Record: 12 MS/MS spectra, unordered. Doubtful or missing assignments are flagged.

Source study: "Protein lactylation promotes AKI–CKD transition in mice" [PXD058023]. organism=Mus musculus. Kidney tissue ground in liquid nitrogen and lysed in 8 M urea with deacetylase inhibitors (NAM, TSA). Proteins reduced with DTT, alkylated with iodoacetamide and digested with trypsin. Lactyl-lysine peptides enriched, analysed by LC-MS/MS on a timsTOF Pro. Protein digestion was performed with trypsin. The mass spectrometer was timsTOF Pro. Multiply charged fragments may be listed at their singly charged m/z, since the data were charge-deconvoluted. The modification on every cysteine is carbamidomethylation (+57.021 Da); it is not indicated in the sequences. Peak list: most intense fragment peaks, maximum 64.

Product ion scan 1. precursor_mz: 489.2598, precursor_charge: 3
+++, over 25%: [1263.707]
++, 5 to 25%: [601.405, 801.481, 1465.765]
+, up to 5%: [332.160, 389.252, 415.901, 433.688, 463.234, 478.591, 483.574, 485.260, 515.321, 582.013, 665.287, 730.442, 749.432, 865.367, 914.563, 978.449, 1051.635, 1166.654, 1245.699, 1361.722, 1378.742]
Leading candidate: SDPDHLAELVK[hydroxyisobutyryl]R
Confidence: fairly high, 90%
What each peak is:
1263.71 y10
1465.77 precursor
801.48 y6
601.41 y4
1245.70 y10-H2O
1378.74 y11
389.25 y2
730.44 y5
1166.65 y9
914.56 y7
978.45 b9
865.37 b8
1361.72 y11-NH3
1051.64 y8
665.29 b6

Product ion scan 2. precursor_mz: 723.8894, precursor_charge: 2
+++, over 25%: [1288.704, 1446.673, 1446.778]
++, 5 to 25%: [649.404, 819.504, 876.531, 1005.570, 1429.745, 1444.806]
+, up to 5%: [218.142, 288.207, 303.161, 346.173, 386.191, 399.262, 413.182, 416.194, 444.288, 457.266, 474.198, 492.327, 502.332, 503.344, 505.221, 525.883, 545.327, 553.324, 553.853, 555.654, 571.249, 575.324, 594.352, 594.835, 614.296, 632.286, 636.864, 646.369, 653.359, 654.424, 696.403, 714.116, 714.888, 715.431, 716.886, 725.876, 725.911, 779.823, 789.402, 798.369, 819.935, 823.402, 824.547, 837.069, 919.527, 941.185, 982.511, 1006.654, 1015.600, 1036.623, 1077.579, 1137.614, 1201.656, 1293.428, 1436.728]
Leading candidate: GTPWEGGLFK[hydroxyisobutyryl]LR
Confidence: fairly high, 90%
What each peak is:
1288.70 y10
1446.78 precursor
876.53 y7
1005.57 y8
649.40 y4
819.50 y6
798.37 b8
714.89 precursor-H2O++
288.21 y2
413.18 internal PWE
571.25 b5
502.33 y3

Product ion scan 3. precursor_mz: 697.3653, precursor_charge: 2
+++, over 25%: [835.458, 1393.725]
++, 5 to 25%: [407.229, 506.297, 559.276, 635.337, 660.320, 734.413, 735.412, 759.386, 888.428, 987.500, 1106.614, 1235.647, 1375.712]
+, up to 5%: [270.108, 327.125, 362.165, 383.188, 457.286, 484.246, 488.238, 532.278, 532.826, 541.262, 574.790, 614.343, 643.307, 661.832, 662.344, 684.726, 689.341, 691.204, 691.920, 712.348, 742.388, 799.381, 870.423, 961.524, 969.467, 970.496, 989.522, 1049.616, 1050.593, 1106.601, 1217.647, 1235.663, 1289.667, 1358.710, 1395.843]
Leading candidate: ASEGK[hydroxyisobutyryl]TVEVPYK
Confidence: fairly high, 90%
What each peak is:
1393.73 precursor
835.46 y7
407.23 y3
987.50 b9
635.34 y5
559.28 b5
506.30 y4
1106.61 y9
1235.65 y10
734.41 y6
888.43 b8
759.39 b7
660.32 b6
1217.65 y10-H2O
541.26 b5-H2O
870.42 b8-H2O
488.24 internal SEGK[hydroxyisobutyryl]
661.83 y11++
270.11 b3-H2O
327.13 b4-H2O

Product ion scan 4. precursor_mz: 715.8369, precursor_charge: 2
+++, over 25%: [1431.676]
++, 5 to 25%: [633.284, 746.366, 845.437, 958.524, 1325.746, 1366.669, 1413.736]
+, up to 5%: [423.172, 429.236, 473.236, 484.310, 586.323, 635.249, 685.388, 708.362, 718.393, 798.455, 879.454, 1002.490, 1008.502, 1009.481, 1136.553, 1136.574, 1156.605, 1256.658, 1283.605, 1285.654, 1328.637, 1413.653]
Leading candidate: FM[Oxidation]QEK[hydroxyisobutyryl]DVFER
Confidence: very low, 35%
What each peak is:
633.28 y9-H2O++
1136.55 y8
1283.61 y9
1008.50 y7
879.45 y6
423.17 b3

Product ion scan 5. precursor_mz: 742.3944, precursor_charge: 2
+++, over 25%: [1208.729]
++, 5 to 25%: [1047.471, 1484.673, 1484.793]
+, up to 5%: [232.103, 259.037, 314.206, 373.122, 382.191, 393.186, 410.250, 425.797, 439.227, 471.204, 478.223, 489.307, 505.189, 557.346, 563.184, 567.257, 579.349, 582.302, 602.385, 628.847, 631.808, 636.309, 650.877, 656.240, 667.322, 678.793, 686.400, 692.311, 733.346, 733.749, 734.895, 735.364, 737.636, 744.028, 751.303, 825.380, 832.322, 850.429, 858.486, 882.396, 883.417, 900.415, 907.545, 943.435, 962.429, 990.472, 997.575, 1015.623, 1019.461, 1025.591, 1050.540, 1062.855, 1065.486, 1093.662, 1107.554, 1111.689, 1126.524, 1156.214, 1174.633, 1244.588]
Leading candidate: DCPPADLIIK[hydroxyisobutyryl]QK
Confidence: very low, 20%
Next best: DCPPADLIIKQK[hydroxyisobutyryl] [very low, 10%]
These differ only in where the modification sits.
What each peak is, taking the likeliest candidate:
1208.73 y10
373.12 b3
489.31 y3
602.39 y4
1093.66 y9-H2O
656.24 b6
751.30 b7-H2O
1111.69 y9
882.40 b8

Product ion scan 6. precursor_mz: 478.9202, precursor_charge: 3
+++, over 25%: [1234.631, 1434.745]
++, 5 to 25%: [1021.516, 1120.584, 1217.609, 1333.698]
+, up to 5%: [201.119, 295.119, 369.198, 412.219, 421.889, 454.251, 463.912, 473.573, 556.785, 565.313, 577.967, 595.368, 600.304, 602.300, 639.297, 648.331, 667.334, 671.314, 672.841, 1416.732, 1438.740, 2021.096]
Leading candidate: TVNVDSSHIIHGR
Confidence: high, 99%
What each peak is:
1234.63 y11
1434.75 precursor
1021.52 y9
1120.58 y10
1333.70 y12
1217.61 y11-NH3
595.37 y5
369.20 y3

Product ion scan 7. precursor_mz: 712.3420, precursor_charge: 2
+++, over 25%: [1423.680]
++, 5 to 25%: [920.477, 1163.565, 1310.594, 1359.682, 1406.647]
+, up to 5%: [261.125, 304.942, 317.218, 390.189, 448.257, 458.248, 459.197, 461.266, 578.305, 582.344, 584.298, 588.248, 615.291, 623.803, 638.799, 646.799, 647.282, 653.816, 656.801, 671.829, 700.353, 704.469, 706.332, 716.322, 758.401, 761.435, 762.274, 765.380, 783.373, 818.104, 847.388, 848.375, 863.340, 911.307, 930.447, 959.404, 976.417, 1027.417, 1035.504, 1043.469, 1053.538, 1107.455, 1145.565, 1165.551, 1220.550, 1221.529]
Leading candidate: LM[Oxidation]QDK[hydroxyisobutyryl]EEMIGK
Confidence: fairly high, 90%
What each peak is:
1423.68 precursor
1163.57 y9
920.48 y7
1310.59 y10
1035.50 y8
976.42 b7
706.33 y6
1107.46 b8
317.22 y3
448.26 y4
1220.55 b9
847.39 b6
959.40 b7-NH3
1043.47 b8-CH4SO
647.28 y10-NH3++
588.25 internal DK[hydroxyisobutyryl]EE
261.13 b2
646.80 y10-H2O++
1145.57 y9-H2O

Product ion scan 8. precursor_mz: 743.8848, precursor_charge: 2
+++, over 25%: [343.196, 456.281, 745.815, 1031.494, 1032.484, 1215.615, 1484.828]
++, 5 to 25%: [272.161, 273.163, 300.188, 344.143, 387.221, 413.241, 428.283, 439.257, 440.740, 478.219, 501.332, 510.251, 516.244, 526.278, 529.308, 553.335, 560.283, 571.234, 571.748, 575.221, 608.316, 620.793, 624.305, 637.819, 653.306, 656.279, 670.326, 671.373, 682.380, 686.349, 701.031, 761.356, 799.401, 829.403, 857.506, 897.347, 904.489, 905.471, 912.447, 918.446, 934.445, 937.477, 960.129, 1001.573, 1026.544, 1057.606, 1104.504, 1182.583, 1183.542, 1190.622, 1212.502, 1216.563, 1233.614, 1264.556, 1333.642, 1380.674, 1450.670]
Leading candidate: GK[hydroxyisobutyryl]ALPETIEDAEK
Confidence: low, 40%
What each peak is:
1031.49 y9
343.20 b3
456.28 b4
1215.62 y11
686.35 y6-H2O
553.34 b5
682.38 b6
439.26 b4-NH3
516.24 y9++
608.32 y11++
272.16 b2
934.45 y8

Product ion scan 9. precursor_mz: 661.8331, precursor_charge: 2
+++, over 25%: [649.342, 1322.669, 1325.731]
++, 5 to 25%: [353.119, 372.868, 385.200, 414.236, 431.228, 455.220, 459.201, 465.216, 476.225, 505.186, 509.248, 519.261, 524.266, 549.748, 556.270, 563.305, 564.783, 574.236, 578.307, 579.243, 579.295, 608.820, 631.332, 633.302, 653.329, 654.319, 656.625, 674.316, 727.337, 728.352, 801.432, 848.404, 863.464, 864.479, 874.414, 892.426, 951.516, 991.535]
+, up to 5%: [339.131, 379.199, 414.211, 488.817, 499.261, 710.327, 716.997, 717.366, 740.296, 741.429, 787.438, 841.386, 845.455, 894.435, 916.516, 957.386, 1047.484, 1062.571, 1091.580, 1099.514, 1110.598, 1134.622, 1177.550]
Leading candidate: EMAQK[hydroxyisobutyryl]AFQQR
Confidence: fairly high, 90%
What each peak is:
649.34 y5
991.54 y7
863.46 y6
578.31 y4
414.24 internal AQK[hydroxyisobutyryl]
892.43 b7
674.32 b5
874.41 b7-H2O
727.34 b6-H2O
414.21 y3-NH3
1062.57 y8

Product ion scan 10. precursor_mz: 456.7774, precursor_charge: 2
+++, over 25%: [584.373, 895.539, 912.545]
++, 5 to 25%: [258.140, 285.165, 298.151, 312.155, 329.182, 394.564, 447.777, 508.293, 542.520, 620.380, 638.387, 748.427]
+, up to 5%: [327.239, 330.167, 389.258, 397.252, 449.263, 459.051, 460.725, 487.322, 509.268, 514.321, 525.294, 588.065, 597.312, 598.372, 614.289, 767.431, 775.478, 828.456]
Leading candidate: QK[Lactyl]PVLQK
Confidence: medium, 70%
What each peak is:
584.37 y5
912.55 precursor
620.38 b5-H2O
447.78 precursor-H2O++
329.18 b2
748.43 b6-H2O
312.16 b2-NH3
638.39 b5
258.14 y2-NH3
525.29 b4
487.32 y4

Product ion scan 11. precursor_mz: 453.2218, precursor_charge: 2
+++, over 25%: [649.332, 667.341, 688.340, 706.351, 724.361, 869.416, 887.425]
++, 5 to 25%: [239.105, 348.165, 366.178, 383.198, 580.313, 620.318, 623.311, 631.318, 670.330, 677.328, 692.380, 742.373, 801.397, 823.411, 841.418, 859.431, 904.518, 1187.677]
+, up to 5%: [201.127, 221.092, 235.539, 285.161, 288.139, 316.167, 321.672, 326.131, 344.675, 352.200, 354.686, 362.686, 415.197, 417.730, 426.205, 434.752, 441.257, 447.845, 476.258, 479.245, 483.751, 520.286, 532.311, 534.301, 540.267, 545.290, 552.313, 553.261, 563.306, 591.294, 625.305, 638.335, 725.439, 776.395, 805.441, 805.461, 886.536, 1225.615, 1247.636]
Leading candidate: EVHK[hydroxyisobutyryl]SGY
Confidence: fairly high, 90%
What each peak is:
706.35 b6-H2O
724.36 b6
667.34 b5
649.33 b5-H2O
677.33 y5
580.31 b4
239.11 y2
348.17 b3-H2O
366.18 b3
352.20 internal HK[hydroxyisobutyryl]
776.40 y6
362.69 b6++
326.13 y3
201.13 a2
540.27 y4
552.31 a4
221.09 y2-H2O

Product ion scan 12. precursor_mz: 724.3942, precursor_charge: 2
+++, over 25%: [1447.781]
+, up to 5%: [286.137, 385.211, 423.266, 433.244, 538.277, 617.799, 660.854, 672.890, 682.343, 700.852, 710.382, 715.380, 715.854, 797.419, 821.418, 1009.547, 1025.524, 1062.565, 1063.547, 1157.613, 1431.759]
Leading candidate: KYFGK[hydroxyisobutyryl]SLDLYK
Confidence: very low, 35%
What each peak is:
1447.78 precursor
1025.52 b8
797.42 b6
715.38 precursor-H2O++
1009.55 y8
423.27 y3
538.28 y4
710.38 b5